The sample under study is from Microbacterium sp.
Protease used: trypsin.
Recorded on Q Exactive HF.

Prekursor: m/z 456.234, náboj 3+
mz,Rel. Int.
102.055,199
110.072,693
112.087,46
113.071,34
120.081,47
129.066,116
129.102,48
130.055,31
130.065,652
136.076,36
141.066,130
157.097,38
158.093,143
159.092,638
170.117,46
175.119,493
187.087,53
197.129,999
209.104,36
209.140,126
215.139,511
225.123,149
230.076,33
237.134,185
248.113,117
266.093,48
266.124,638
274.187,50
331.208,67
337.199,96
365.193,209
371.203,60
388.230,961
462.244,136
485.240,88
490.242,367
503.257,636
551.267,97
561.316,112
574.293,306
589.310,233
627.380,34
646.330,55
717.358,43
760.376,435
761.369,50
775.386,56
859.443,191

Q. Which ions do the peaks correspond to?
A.
102.055	a1
110.072	H immonium
112.087	R-NH3 immonium
129.066	int GA
129.102	int GV-CO
157.097	int GV
158.093	y1-NH3
159.092	W immonium
175.119	y1
209.104	int AH
209.140	int HV-CO
215.139	a2
225.123	b2-H2O
230.076	int DGG
237.134	int HV
266.124	int GAH
274.187	y2
331.208	y3
365.193	int GAHV
371.203	y4-NH3
388.230	y4
485.240	y5-H2O
490.242	b9++
503.257	y5
574.293	y6
589.310	b6-H2O
760.376	y7
775.386	b7-H2O
859.443	y8

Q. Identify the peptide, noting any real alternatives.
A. ELGAHVWADGGVR - 0.99